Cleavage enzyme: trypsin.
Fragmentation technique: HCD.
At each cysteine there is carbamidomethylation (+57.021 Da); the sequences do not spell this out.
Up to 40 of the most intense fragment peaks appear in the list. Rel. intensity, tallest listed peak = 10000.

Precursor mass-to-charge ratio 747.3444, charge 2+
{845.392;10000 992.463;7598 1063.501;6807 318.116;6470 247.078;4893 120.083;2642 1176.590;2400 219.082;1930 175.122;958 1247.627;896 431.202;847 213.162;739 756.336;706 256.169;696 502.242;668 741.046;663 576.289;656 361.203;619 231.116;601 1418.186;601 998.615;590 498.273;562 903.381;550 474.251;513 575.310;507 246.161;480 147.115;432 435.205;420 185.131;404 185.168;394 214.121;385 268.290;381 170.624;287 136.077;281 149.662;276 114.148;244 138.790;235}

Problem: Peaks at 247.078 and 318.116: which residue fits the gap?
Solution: Subtraction gives 71.038, which matches the residue mass of alanine (A) (71.037).

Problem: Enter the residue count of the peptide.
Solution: Peptide length = 12 residues.

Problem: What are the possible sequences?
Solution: DMALAFPEEEWR (high)

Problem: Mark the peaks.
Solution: 120.08: imm(F), 175.12: y1, 185.13: internal AL, 219.08: a2, 247.08: b2, 256.17: internal ALA, 318.12: b3, 361.20: y2, 431.20: b4, 502.24: b5, 845.39: y6, 992.46: y7, 1063.50: y8, 1176.59: y9, 1247.63: y10

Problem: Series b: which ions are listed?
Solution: b2, b3, b4 and b5.

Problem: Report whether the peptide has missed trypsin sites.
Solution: No missed sites.

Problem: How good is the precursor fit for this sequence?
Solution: That is an error of +5.7 ppm, since the calculated m/z is 747.3401.

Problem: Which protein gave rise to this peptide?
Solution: Zinc finger and SCAN domain-containing protein 25 (ZSCAN25, Q6NSZ9), residues 234 to 245.